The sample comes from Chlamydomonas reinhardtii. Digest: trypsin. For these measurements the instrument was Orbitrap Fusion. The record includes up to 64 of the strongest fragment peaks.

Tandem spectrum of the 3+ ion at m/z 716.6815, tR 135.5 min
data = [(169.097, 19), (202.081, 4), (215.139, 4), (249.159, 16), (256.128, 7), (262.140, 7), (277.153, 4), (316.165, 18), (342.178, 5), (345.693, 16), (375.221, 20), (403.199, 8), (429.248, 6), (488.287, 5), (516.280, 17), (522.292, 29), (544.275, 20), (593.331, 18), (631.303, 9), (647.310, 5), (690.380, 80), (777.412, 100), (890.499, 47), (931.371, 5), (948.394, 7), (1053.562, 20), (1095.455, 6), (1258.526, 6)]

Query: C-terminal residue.
Lysine, i.e. K.

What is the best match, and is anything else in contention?
  ASFNNIEDGFYISPAFLDK (prob. 0.99)

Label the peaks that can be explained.
PA internal (169.097), YI-CO internal (249.159), SPA internal (256.128), y2+ (262.140), YI internal (277.153), PAF internal (316.165), NNI internal (342.178), y6++ (345.693), y3+ (375.221), SPAF internal (403.199), PAFL internal (429.248), y4+ (522.292), PAFLD internal (544.275), y5+ (593.331), b6+ (647.310), y6+ (690.380), y7+ (777.412), y8+ (890.499), b9-NH3+ (931.371), b9+ (948.394), y9+ (1053.562), b10+ (1095.455), b11+ (1258.526)

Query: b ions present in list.
b6, b9, b10 and b11.

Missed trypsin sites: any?
The peptide contains none.

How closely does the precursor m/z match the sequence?
A theoretical m/z of 716.6810 puts the error at +0.7 ppm.

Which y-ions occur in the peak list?
y2, y3, y4, y5, y6, y7, y8 and y9.